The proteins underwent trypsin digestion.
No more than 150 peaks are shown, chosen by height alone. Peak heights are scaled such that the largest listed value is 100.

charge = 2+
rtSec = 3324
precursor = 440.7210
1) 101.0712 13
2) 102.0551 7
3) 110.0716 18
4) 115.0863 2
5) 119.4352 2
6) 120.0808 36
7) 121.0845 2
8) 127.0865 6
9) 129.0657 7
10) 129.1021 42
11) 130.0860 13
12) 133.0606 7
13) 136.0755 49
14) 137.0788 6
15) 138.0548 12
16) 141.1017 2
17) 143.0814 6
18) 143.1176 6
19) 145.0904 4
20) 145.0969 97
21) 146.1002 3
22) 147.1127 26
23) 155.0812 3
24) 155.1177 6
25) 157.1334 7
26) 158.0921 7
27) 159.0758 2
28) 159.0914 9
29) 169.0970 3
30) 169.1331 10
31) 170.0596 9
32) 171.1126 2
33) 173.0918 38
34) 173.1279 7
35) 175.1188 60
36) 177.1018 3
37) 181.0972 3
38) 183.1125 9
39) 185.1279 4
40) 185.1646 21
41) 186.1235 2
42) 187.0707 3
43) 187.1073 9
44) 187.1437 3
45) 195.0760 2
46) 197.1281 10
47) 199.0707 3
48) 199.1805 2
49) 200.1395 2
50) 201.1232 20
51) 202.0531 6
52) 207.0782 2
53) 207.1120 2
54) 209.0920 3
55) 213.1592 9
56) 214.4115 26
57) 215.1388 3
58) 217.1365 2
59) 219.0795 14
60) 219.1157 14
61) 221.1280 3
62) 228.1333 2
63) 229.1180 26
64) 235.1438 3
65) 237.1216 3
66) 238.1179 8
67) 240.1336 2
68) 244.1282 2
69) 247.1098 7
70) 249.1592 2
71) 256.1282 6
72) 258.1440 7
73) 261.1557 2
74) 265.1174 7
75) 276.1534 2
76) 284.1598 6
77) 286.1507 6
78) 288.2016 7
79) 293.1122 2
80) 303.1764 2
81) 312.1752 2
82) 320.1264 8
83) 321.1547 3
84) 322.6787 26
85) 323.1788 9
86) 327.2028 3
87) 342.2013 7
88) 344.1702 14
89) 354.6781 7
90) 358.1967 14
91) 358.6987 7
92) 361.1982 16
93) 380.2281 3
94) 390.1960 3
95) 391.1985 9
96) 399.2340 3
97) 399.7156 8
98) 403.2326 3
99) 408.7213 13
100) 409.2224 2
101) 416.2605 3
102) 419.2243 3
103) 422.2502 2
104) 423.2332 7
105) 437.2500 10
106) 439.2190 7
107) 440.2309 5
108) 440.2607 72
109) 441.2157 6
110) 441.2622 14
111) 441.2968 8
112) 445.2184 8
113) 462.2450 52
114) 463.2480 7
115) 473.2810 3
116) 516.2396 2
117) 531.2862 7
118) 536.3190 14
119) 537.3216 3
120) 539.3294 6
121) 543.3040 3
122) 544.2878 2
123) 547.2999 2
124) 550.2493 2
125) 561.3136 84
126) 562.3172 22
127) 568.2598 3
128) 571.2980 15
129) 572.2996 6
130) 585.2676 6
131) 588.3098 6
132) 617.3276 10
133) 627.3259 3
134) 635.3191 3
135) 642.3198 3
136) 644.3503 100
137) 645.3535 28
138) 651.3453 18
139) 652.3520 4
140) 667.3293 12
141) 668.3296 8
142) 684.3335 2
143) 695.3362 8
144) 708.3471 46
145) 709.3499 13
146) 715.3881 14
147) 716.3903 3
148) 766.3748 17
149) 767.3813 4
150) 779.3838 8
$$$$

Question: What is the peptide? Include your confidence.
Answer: TAM[+15.9949]VTWR
Chance of being right: 0.99

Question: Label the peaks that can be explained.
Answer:
644.3503	y5-CH4SO
145.0969	a2
561.3136	y4
175.1188	y1
462.2450	y3
708.3471	y5
173.0918	b2
645.3535	y5-CH4SO iso1
322.6787	y5-CH4SO++
562.3172	y4 iso1
361.1982	y2
358.1967	y6-CH4SO++
715.3881	y6-CH4SO
344.1702	y2-NH3
408.7213	p-CH4SO++
709.3499	y5 iso1
159.0914	immonium W
323.1788	y5-CH4SO++ iso1
445.2184	y3-NH3
779.3838	y6
320.1264	b3
158.0921	y1-NH3
358.6987	y6-CH4SO++ iso1
463.2480	y3 iso1
354.6781	y5++
256.1282	b3-CH4SO
155.0812	b2-H2O
146.1002	a2 iso1
543.3040	y4-H2O
716.3903	y6-CH4SO iso1
390.1960	y6++
642.3198	b6-CH4SO
409.2224	p-CH4SO++ iso1
544.2878	y4-NH3

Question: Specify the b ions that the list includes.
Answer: b2 and b3.

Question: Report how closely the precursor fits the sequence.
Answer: The m/z should be 440.7209 in theory, so the error is +0.2 ppm.

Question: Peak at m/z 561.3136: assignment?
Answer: Identity of m/z 561.3136: y4 - the last 4 residues (VTWR), charge 1+.

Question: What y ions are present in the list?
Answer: y1, y2, y3, y4, y5 and y6.